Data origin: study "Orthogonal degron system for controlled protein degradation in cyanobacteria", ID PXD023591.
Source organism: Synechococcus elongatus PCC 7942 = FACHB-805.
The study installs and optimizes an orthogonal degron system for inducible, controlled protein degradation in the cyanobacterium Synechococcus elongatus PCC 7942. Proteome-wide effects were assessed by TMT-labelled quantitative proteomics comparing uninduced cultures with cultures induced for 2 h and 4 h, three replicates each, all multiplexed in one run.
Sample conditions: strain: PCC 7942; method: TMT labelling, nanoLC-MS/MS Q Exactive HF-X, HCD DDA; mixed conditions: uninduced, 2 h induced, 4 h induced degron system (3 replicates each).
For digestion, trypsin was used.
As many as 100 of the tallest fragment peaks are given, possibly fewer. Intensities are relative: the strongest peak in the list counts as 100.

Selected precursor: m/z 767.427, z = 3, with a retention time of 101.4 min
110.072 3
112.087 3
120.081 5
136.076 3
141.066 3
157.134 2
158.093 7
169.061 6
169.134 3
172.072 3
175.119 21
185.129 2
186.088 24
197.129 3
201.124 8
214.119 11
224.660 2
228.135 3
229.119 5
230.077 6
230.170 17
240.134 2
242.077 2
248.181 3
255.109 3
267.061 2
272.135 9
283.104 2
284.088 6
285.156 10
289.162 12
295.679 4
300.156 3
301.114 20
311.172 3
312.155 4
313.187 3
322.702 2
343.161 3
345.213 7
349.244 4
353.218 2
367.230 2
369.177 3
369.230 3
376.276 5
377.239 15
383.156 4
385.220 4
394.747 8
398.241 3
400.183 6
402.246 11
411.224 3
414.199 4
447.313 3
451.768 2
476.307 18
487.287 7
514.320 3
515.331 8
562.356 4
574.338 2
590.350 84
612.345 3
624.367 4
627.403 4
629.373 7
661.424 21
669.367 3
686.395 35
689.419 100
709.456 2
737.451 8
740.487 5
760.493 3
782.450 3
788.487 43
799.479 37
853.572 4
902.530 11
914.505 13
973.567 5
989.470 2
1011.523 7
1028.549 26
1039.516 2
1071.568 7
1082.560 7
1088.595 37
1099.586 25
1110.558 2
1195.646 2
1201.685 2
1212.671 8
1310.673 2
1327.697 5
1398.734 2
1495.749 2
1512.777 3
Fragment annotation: immonium R-NH3 at 112.087, immonium F at 120.081, LA-CO internal at 157.134, y1-NH3 at 158.093, GN internal at 172.072, y1 at 175.119, LA internal at 185.129, NA internal at 186.088, DL-CO internal at 201.124, VN internal at 214.119, NL internal at 228.135, DL internal at 229.119, ND internal at 230.077, tag ion at 230.170, y2-NH3 at 272.135, VNA internal at 285.156, y2 at 289.162, ADL internal at 300.156, NAD internal at 301.114, VNV internal at 313.187, NDL internal at 343.161, a1 at 349.244, b1 at 377.239, y3-NH3 at 385.220, LGNL internal at 398.241, VNAD internal at 400.183, y3 at 402.246, NADL internal at 414.199, b2 at 476.307, y4 at 515.331, a3 at 562.356, b3 at 590.350, y5-NH3 at 612.345, y5 at 629.373, a4 at 661.424, y6-NH3 at 669.367, y6 at 686.395, b4 at 689.419, a5 at 760.493, y7-NH3 at 782.450, b5 at 788.487, y7 at 799.479, b6 at 902.530, y8 at 914.505, b7 at 973.567, y9-NH3 at 1011.523, y9 at 1028.549, b8-NH3 at 1071.568, y10-NH3 at 1082.560, b8 at 1088.595, y10 at 1099.586, y11-NH3 at 1195.646, b9 at 1201.685, y11 at 1212.671, y12-NH3 at 1310.673, y12 at 1327.697, y13 at 1398.734, y14-NH3 at 1495.749, y14 at 1512.777
Candidate sequences:
1. [TMT6plex]-FVNVVNADLANDLGNLLNR (99%)
PTMs: a TMT 6/10/11-plex tag on the N-terminus
Molecular formula: C98[13C]4H167N28[15N]O31
Calculated mass: 2299.2487 Da
Matched intensity: 84%
From protein: Methionine--tRNA ligase (metG, Q31P47)
Residues: 345-363
Organism: Synechococcus elongatus
Neutral mass: 2299.259 Da